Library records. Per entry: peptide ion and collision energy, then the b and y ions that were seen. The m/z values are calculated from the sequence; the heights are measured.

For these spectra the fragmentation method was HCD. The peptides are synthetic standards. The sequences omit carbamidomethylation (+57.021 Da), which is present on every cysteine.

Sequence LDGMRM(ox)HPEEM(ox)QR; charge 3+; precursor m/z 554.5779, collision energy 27
-----
175.119 : 3 (y1)
229.118 : 4 (b2)
403.179 : 100 (y6++)
429.191 : 16 (b7++)
450.213 : 2 (y3)
471.709 : 2 (y7++)
542.239 : 6 (b9++)
579.255 : 11 (y4)
606.760 : 4 (b10++)
623.277 : 2 (y9++)
680.278 : 2 (b11++)
708.298 : 8 (y5)
717.308 : 13 (y11++)
720.317 : 2 (b6)
744.307 : 2 (b12++)
774.821 : 16 (y12++)
805.351 : 20 (y6)
857.376 : 36 (b7)
-----

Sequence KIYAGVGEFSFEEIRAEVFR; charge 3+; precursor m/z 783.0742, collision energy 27
-----
175.119 : 10 (y1)
242.186 : 10 (b2)
405.250 : 5 (b3)
445.764 : 6 (y7++)
476.287 : 6 (b4)
510.285 : 2 (y8++)
632.377 : 7 (b6)
648.341 : 6 (y10++)
691.857 : 4 (y11++)
765.391 : 9 (y12++)
829.912 : 5 (y13++)
858.423 : 39 (y14++)
907.957 : 11 (y15++)
936.468 : 48 (y16++)
965.509 : 2 (b9)
971.987 : 38 (y17++)
1053.518 : 100 (y18++)
1110.060 : 31 (y19++)
-----

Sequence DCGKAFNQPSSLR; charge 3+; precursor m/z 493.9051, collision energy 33
-----
175.119 : 10 (y1)
231.637 : 1 (y4++)
276.065 : 13 (b2)
280.164 : 16 (y5++)
288.203 : 3 (y2)
333.086 : 2 (b3)
340.147 : 1 (b6++)
375.235 : 8 (y3)
397.169 : 4 (b7++)
461.181 : 3 (b4)
462.267 : 24 (y4)
532.218 : 5 (b5)
553.240 : 1 (b10++)
559.320 : 100 (y5)
574.315 : 1 (y10++)
602.825 : 4 (y11++)
679.287 : 7 (b6)
682.841 : 1 (y12++)
687.378 : 4 (y6)
793.330 : 4 (b7)
801.421 : 2 (y7)
921.388 : 1 (b8)
948.490 : 2 (y8)
1019.527 : 3 (y9)
-----

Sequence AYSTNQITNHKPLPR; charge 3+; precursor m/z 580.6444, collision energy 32
-----
175.119 : 2 (y1)
235.108 : 18 (b2)
272.172 : 8 (y2)
305.705 : 1 (y5++)
322.140 : 4 (b3)
374.235 : 3 (y6++)
385.256 : 1 (y3)
431.256 : 2 (y7++)
481.780 : 8 (y8++)
482.309 : 45 (y4)
538.322 : 13 (y9++)
602.352 : 9 (y10++)
610.404 : 10 (y5)
659.373 : 26 (y11++)
709.897 : 24 (y12++)
747.462 : 6 (y6)
753.413 : 100 (y13++)
834.944 : 8 (y14++)
861.505 : 6 (y7)
962.553 : 15 (y8)
1075.637 : 5 (y9)
1203.696 : 1 (y10)
-----

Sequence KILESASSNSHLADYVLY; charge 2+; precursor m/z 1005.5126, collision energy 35
-----
182.081 : 11 (y1)
242.186 : 13 (b2)
295.165 : 9 (y2)
355.270 : 7 (b3)
484.313 : 6 (b4)
577.794 : 33 (b11++)
634.336 : 16 (b12++)
642.382 : 5 (b6)
669.854 : 11 (b13++)
727.368 : 100 (b14++)
808.899 : 19 (b15++)
858.434 : 7 (b16++)
930.489 : 5 (b9)
1017.521 : 11 (b10)
1154.580 : 8 (b11)
-----

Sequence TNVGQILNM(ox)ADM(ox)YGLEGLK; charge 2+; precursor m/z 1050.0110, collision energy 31
-----
147.113 : 15 (y1)
216.098 : 100 (b2)
260.197 : 5 (y2)
315.166 : 33 (b3)
317.218 : 34 (y3)
372.188 : 17 (b4)
446.261 : 25 (y4)
500.246 : 31 (b5)
559.345 : 10 (y5)
613.330 : 23 (b6)
616.366 : 37 (y6)
630.286 : 2 (y11++)
687.307 : 5 (y12++)
726.414 : 5 (b7)
743.849 : 2 (y13++)
779.430 : 19 (y7)
800.391 : 3 (y14++)
840.457 : 1 (b8)
926.465 : 21 (y8)
942.466 : 2 (y17++)
987.493 : 2 (b9)
1041.492 : 19 (y9)
1112.529 : 24 (y10)
1259.565 : 13 (y11)
1320.592 : 1 (b12)
1373.608 : 26 (y12)
1486.692 : 24 (y13)
1599.776 : 9 (y14)
1784.856 : 3 (y16)
-----